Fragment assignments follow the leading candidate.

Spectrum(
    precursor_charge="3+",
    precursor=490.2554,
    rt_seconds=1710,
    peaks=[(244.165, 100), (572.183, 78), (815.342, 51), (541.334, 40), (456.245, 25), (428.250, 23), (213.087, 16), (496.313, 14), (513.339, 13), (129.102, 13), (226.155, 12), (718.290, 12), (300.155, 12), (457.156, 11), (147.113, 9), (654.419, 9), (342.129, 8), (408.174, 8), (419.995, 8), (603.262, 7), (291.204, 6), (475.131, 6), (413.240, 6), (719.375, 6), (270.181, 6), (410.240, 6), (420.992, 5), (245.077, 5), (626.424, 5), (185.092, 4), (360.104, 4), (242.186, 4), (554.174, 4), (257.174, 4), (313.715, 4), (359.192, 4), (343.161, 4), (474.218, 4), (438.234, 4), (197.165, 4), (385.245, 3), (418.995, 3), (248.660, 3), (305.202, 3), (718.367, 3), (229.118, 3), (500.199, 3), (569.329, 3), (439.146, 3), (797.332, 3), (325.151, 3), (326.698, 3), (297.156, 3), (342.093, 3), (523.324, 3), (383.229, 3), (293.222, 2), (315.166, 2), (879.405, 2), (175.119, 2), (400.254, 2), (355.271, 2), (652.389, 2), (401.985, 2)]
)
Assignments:
129.102: y1-H2O+
147.113: y1+
185.092: int. PD-CO
213.087: int. PD
226.155: y2-H2O+
229.118: int. DL
242.186: b2+
244.165: y2+
245.077: int. DE
300.155: int. ADL
315.166: int. KAD
342.093: int. DED-H2O
342.129: int. PDE
359.192: y3+
360.104: int. DED
400.254: a4+
408.174: y7++
410.240: b4-H2O+
413.240: int. ADLI
428.250: b4+
457.156: int. PDED
474.218: y4+
475.131: int. DEDD
513.339: a5+
523.324: b5-H2O+
541.334: b5+
572.183: int. PDEDD
603.262: y5+
626.424: a6+
654.419: b6+
718.290: y6+
797.332: y7-H2O+
815.342: y7+
First choice: IKADLIPDEDDPK
How sure: 99%
Modified residues: none
Formula: C64H105N15O24
Calculated monoisotopic mass: 1467.7457 Da
Share of listed intensity explained: 77%
Bonds covered: 10 of 12
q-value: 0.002
Observed mass: 1467.744 Da
Order taken from the database: I1-K2, A3-D4

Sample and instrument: Protease used: trypsin. Mass spectrometer used: Q Exactive.